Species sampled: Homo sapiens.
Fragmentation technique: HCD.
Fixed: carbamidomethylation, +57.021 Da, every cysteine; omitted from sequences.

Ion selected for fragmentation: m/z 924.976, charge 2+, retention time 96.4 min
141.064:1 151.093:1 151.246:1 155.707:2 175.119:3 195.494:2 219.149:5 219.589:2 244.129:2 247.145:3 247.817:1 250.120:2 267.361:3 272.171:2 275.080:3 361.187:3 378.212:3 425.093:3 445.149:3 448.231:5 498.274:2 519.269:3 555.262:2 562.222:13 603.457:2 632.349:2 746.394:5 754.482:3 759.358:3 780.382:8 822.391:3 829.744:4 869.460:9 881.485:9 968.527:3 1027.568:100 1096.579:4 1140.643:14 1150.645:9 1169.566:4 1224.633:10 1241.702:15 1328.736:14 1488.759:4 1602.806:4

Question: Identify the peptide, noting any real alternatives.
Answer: FVNCSTLPALNLASWR, 0.99

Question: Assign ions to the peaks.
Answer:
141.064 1 ?
151.093 1 ?
151.246 1 ?
155.707 2 ?
175.119 3 y1
195.494 2 ?
219.149 5 a2
219.589 2 ?
244.129 2 ?
247.145 3 b2
247.817 1 ?
250.120 2 ?
267.361 3 ?
272.171 2 ?
275.080 3 int. NC
361.187 3 b3
378.212 3 ?
425.093 3 ?
445.149 3 ?
448.231 5 y3
498.274 2 ?
519.269 3 y4
555.262 2 ?
562.222 13 ?
603.457 2 ?
632.349 2 y5
746.394 5 y6
754.482 3 ?
759.358 3 ?
780.382 8 ?
822.391 3 b7
829.744 4 ?
869.460 9 ?
881.485 9 ?
968.527 3 ?
1027.568 100 y9
1096.579 4 ?
1140.643 14 y10
1150.645 9 ?
1169.566 4 ?
1224.633 10 ?
1241.702 15 y11
1328.736 14 y12
1488.759 4 b14
1602.806 4 y14

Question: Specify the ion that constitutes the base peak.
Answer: m/z 1027.568 is due to y9, that is, the last 9 residues (PALNLASWR), charge 1+.

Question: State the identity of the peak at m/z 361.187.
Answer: The m/z 361.187 peak is b3, meaning the first 3 residues (FVN), charge 1+.

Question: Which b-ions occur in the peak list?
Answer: b2, b3, b7 and b14.